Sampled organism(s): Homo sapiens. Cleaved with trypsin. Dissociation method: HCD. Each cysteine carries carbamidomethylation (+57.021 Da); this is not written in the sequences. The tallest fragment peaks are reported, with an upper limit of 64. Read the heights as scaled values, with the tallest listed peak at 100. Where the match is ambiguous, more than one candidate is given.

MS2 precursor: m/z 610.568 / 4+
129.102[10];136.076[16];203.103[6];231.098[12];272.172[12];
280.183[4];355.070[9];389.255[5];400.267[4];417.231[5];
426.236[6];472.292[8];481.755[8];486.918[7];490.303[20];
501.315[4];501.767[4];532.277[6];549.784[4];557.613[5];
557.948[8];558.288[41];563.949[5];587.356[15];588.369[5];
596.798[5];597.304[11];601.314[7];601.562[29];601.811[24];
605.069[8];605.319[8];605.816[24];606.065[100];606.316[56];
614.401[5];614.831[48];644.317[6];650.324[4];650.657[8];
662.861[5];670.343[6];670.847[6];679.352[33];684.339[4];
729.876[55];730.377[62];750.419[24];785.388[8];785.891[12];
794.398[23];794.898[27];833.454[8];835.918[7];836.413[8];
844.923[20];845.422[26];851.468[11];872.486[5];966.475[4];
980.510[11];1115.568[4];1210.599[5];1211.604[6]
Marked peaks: y2 272.172 | y3 400.267 | y4 501.315 | y5 614.401 | y7 872.486 | y9 1115.568 | y9 2+ 558.288 | y10 2+ 614.831 | y11 2+ 679.352 | y12 2+ 729.876 | y12 3+ 486.918 | y13 2+ 794.398 | y14 2+ 844.923 | y16 3+ 650.324 | b3 389.255 | b4 490.303 | b5 587.356 | b6 750.419 | b7 851.468 | b7 2+ 426.236 | b8 980.510 | b10 1210.599 | y10-NH3 2+ 606.316 | y11-H2O 2+ 670.343 | y13-H2O 2+ 785.388 | y13-NH3 2+ 785.891 | y14-H2O 2+ 835.918 | y14-NH3 2+ 836.413 | y16-NH3 2+ 966.475 | b4-H2O 472.292 | b7-H2O 833.454 | b7-H2O 2+ 417.231 | b8-H2O 2+ 481.755 | b9-H2O 2+ 532.277 | b10-H2O 2+ 596.798 | p-H2O 4+ 605.816 | p-NH3 4+ 606.065 | internal TE-CO 203.103 | internal TE 231.098 | immonium Y 136.076 | b10-H2O 2+ iso1 597.304 | y16 3+ iso1 650.657 | y11-H2O 2+ iso1 670.847 | y12 2+ iso1 730.377 | y13 2+ iso1 794.898 | y14 2+ iso1 845.422 | b10 iso1 1211.604
Sequence: KLFTPYTETEINEEELTKPR at M+1
Match probability: 90%
PTMs: none; Bond coverage: 14 of 19; Species: Homo sapiens; Observed mass: 2438.243 Da (M+1 peak); Residues whose order the peaks leave open: K1-F3, N12-E13, P19-R20